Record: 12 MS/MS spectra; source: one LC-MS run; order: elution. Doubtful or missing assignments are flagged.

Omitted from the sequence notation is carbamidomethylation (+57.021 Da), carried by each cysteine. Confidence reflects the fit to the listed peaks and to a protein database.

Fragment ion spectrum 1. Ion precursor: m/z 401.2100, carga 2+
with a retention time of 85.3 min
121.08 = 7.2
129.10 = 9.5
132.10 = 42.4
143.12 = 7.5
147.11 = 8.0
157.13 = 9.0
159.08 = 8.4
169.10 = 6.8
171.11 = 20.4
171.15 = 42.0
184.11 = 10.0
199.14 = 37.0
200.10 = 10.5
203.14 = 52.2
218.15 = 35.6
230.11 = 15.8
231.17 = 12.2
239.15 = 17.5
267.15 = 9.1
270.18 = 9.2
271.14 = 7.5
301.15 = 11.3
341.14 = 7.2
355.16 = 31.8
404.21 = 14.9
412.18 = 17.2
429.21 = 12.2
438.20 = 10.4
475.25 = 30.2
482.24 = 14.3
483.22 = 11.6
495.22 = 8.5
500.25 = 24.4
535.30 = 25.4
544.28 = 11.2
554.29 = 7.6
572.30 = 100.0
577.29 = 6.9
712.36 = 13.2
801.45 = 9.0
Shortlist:
1) AGTPAADAK (0.99)
Fragment matches: 572.30 -> y6 | 218.15 -> y2 | 355.16 -> int(PAAD) | 475.25 -> y5 | 230.11 -> b3 | 404.21 -> y4 | 712.36 -> y8-H2O | 129.10 -> y1-H2O | 147.11 -> y1 | 554.29 -> y6-H2O

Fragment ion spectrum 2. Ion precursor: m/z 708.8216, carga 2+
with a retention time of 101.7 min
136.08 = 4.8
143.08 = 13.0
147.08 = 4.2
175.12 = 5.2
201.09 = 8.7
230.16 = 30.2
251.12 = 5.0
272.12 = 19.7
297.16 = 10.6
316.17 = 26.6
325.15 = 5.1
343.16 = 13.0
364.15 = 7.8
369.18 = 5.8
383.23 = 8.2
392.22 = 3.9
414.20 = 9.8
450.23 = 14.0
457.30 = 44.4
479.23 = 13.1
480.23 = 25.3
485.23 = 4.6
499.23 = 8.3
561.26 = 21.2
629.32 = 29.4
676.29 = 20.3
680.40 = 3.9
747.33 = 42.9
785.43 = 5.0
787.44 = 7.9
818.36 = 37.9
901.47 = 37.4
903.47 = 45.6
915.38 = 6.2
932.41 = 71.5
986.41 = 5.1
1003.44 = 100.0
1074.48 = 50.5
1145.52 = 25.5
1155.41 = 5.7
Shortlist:
1) AAEAAANAADAEADR (0.99)
Fragment matches: 1003.44 -> y10 | 932.41 -> y9 | 1074.48 -> y11 | 747.33 -> y7 | 818.36 -> y8 | 1145.52 -> y12 | 561.26 -> y5 | 676.29 -> y6 | 272.12 -> b3 | 143.08 -> b2 | 343.16 -> b4 | 414.20 -> b5 | 201.09 -> int(AE) | 915.38 -> y9-NH3 | 175.12 -> y1 | 986.41 -> y10-NH3 | 325.15 -> b4-H2O | 485.23 -> b6

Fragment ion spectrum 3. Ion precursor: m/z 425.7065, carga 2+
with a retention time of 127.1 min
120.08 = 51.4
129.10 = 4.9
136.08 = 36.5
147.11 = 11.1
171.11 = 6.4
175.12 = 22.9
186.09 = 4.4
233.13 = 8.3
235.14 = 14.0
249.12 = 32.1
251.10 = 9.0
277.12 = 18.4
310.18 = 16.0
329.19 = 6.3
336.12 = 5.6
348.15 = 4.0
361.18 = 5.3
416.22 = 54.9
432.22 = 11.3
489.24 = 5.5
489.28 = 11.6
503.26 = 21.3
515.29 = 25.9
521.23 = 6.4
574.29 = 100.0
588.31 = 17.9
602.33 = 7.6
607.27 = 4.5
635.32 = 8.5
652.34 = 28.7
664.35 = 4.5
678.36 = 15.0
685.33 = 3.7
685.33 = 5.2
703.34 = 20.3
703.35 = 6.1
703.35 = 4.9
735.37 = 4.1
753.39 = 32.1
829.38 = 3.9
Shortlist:
1) FEAAAADR (0.99)
Fragment matches: 574.29 -> y6 | 120.08 -> Imm-F | 249.12 -> a2 | 175.12 -> y1 | 503.26 -> y5 | 703.34 -> y7 | 277.12 -> b2 | 432.22 -> y4 | 361.18 -> y3 | 348.15 -> b3 | 685.33 -> y7-H2O

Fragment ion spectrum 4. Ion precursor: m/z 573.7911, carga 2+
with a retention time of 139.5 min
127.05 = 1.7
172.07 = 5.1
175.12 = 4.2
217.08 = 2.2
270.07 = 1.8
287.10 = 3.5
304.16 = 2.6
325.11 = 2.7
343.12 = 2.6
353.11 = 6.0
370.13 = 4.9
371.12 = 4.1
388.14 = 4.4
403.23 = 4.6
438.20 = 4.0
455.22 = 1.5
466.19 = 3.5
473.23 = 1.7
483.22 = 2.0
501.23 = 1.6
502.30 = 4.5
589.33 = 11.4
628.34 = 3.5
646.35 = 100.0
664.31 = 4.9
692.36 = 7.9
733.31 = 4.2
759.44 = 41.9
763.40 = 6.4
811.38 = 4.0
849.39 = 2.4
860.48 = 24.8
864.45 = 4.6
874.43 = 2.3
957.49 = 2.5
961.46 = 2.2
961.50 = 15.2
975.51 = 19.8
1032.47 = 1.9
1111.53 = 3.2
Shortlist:
1) GNDTLGSVVER (0.99)
Fragment matches: 646.35 -> y6 | 759.44 -> y7 | 860.48 -> y8 | 975.51 -> y9 | 589.33 -> y5 | 172.07 -> b2 | 370.13 -> b4-H2O | 403.23 -> y3 | 502.30 -> y4 | 388.14 -> b4 | 175.12 -> y1 | 371.12 -> b4-NH3 | 628.34 -> y6-H2O | 287.10 -> b3 | 304.16 -> y2 | 217.08 -> int(DT) | 483.22 -> b5-H2O | 270.07 -> b3-NH3 | 473.23 -> a5 | 501.23 -> b5

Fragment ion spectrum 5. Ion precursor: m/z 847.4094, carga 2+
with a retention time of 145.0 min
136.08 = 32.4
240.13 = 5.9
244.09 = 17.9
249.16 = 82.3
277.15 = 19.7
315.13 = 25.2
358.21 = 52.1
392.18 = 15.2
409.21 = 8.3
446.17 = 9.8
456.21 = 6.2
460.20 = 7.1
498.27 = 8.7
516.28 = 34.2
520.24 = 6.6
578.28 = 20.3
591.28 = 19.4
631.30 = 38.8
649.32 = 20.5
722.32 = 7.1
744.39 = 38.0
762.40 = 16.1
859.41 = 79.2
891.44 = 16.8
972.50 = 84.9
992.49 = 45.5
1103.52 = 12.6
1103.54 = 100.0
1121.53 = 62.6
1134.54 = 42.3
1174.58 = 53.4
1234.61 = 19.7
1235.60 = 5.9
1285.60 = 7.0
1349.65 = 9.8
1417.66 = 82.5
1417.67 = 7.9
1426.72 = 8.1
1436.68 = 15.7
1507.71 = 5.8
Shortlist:
1) YIDQAMLDLDGTPNK (0.50)
2) YIDQAMIDLDGTPNK (0.50)
The I/L forms fit the peaks equally well.
Fragment matches (first sequence): 1103.54 -> y10 | 972.50 -> y9 | 249.16 -> a2 | 859.41 -> y8 | 1174.58 -> y11 | 358.21 -> y3 | 631.30 -> y6 | 744.39 -> y7 | 516.28 -> y5 | 136.08 -> Imm-Y | 315.13 -> int(DQA) | 277.15 -> b2 | 591.28 -> b5 | 244.09 -> int(DQ) | 392.18 -> b3 | 446.17 -> int(DQAM) | 498.27 -> y5-H2O | 1417.67 -> y13 | 722.32 -> b6 | 1285.60 -> y12-NH3 | 520.24 -> b4

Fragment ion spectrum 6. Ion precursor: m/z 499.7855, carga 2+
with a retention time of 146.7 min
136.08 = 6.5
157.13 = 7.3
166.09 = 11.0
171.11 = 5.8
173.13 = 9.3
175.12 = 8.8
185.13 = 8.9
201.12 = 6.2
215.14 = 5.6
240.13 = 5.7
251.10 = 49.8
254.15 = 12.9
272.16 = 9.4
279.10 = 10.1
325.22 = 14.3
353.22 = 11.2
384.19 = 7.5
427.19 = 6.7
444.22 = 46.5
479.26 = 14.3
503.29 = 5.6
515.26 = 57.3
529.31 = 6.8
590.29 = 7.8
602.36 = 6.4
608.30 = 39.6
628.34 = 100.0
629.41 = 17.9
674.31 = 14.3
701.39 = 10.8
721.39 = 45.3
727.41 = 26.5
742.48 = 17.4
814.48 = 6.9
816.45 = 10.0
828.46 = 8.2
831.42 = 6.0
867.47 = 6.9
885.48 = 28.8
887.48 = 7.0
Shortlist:
1) LGTVLAPGDR (0.99)
Fragment matches: 628.34 -> y6 | 515.26 -> y5 | 444.22 -> y4 | 885.48 -> y9 | 727.41 -> y7 | 254.15 -> b3-H2O | 353.22 -> b4-H2O | 272.16 -> b3 | 173.13 -> int(TV-CO) | 185.13 -> int(LA) | 175.12 -> y1 | 828.46 -> y8 | 157.13 -> int(LA-CO) | 867.47 -> y9-H2O | 427.19 -> y4-NH3 | 201.12 -> int(TV) | 171.11 -> b2

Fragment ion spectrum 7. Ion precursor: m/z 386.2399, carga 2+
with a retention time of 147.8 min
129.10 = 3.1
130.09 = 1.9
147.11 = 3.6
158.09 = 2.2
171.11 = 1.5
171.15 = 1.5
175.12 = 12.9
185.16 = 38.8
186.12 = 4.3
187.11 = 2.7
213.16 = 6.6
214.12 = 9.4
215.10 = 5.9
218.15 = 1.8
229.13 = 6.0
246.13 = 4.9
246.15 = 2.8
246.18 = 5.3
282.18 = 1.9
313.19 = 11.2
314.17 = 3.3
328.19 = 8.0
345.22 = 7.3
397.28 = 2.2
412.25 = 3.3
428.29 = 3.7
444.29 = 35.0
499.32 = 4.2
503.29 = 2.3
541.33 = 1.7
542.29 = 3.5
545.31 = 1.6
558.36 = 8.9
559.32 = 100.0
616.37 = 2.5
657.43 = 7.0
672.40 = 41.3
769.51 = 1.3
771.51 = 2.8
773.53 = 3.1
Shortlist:
1) VLDVVAR (0.99)
Fragment matches: 559.32 -> y5 | 672.40 -> y6 | 185.16 -> a2 | 444.29 -> y4 | 175.12 -> y1 | 328.19 -> b3 | 345.22 -> y3 | 213.16 -> b2 | 229.13 -> y2-NH3 | 215.10 -> int(DV) | 542.29 -> y5-NH3 | 314.17 -> int(DVV) | 246.15 -> y2 | 187.11 -> int(DV-CO) | 158.09 -> y1-NH3 | 171.11 -> int(VA)

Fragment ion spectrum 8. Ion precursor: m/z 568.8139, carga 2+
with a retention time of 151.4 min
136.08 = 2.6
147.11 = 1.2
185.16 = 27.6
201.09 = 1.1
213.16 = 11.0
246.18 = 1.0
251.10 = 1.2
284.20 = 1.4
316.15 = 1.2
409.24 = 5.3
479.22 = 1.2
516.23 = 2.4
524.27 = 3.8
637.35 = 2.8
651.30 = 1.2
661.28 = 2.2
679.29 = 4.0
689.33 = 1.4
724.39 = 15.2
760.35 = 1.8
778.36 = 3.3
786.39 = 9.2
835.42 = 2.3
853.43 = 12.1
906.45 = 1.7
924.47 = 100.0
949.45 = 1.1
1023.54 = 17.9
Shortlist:
1) IVAESLDYVK (0.99)
Fragment matches: 924.47 -> y8 | 185.16 -> a2 | 1023.54 -> y9 | 724.39 -> y6 | 853.43 -> y7 | 213.16 -> b2 | 409.24 -> y3 | 524.27 -> y4 | 637.35 -> y5 | 136.08 -> Imm-Y | 835.42 -> y7-H2O | 906.45 -> y8-H2O | 284.20 -> b3 | 147.11 -> y1 | 316.15 -> int(SLD) | 201.09 -> int(AE) | 246.18 -> y2

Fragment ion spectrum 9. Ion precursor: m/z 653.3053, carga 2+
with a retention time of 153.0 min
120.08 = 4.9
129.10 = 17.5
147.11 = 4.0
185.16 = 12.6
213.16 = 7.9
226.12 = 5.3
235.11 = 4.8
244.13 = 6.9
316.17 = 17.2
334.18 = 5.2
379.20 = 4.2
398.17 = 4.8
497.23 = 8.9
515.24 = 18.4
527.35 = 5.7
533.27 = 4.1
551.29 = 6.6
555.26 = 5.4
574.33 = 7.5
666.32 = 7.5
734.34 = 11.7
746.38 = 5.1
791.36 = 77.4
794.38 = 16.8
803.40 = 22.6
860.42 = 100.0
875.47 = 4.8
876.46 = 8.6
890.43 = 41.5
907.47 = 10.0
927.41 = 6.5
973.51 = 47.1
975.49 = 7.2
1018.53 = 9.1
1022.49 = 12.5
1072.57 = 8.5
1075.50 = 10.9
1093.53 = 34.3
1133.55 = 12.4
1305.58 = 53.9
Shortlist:
1) GDDKVGPEEMTK (0.99)
Fragment matches: 791.36 -> y7 | 890.43 -> y8 | 515.24 -> b5 | 129.10 -> y1-H2O | 1133.55 -> y10 | 734.34 -> y6 | 1018.53 -> y9 | 497.23 -> b5-H2O | 927.41 -> b9 | 398.17 -> b4-H2O | 379.20 -> y3 | 147.11 -> y1

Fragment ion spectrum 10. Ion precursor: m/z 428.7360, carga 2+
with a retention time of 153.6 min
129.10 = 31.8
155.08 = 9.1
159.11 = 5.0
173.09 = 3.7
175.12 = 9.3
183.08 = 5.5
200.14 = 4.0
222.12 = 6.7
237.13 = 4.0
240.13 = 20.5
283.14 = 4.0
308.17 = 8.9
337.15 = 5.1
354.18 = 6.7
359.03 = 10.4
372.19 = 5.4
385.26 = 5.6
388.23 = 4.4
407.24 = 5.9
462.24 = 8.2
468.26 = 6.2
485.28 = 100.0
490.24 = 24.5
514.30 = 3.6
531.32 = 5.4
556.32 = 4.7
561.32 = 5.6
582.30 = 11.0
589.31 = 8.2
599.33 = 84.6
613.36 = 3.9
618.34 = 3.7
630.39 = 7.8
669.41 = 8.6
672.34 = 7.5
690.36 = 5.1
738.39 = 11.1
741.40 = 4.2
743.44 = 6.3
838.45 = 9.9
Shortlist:
1) EKNPNVR (0.95)
Fragment matches: 485.28 -> y4 | 599.33 -> y5 | 240.13 -> b2-H2O | 582.30 -> y5-NH3 | 175.12 -> y1 | 354.18 -> b3-H2O | 468.26 -> y4-NH3 | 372.19 -> b3 | 388.23 -> y3 | 283.14 -> b5-H2O^2+

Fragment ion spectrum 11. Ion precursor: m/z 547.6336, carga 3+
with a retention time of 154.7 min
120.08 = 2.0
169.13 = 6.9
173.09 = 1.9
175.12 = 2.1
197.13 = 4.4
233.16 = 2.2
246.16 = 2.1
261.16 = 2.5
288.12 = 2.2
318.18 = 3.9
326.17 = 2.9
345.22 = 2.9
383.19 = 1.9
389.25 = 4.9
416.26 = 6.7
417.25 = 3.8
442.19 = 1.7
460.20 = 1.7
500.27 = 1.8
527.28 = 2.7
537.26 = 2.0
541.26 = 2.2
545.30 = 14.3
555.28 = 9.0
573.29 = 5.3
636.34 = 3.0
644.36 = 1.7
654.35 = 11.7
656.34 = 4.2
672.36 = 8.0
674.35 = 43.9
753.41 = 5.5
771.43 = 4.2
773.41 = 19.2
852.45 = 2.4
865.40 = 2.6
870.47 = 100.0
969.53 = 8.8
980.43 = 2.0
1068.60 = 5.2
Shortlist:
1) ATGETIVVPVEEAVAR (0.99)
Fragment matches: 870.47 -> y8 | 674.35 -> y6 | 773.41 -> y7 | 545.30 -> y5 | 654.35 -> b7-H2O | 555.28 -> b6-H2O | 969.53 -> y9 | 672.36 -> b7 | 169.13 -> int(VP-CO) | 416.26 -> y4 | 753.41 -> b8-H2O | 573.29 -> b6 | 1068.60 -> y10 | 197.13 -> int(VP) | 771.43 -> b8 | 656.34 -> y6-H2O | 326.17 -> int(PVE) | 345.22 -> y3 | 852.45 -> y8-H2O | 288.12 -> int(TGE) | 175.12 -> y1 | 246.16 -> y2 | 173.09 -> b2 | 442.19 -> b5-H2O | 644.36 -> a7 | 460.20 -> b5

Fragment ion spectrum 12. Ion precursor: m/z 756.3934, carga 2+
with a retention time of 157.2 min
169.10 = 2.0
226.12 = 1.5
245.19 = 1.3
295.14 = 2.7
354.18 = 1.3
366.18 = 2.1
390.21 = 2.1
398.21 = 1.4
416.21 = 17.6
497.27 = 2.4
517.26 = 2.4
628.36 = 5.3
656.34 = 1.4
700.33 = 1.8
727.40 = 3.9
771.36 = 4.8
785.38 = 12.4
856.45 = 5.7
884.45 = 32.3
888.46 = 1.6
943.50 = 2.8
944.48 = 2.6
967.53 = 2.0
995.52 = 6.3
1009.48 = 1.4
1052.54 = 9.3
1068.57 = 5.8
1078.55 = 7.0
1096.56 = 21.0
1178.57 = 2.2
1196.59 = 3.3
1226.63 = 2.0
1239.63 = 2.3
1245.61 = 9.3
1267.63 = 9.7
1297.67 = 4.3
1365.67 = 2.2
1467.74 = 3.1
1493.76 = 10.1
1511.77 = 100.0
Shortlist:
1) RAEEGLEPLTPGDK (0.90)
Fragment matches: 1511.77 -> prec | 1096.56 -> b10 | 416.21 -> y4 | 785.38 -> b7 | 1078.55 -> b10-H2O | 995.52 -> b9 | 1068.57 -> a10 | 856.45 -> y8 | 727.40 -> y7 | 517.26 -> y5 | 1365.67 -> b13 | 967.53 -> a9 | 656.34 -> b6 | 398.21 -> y4-H2O

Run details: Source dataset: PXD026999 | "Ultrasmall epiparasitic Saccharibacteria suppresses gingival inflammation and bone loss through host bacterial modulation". Origin (species): Schaalia odontolytica. Sample conditions: material: cell wall; medium: brain heart infusion (BHI) broth; time: 24 h growth; extract: mutanolysin-released cell wall proteins. Protease used: trypsin. Acquisition was done on Orbitrap Fusion.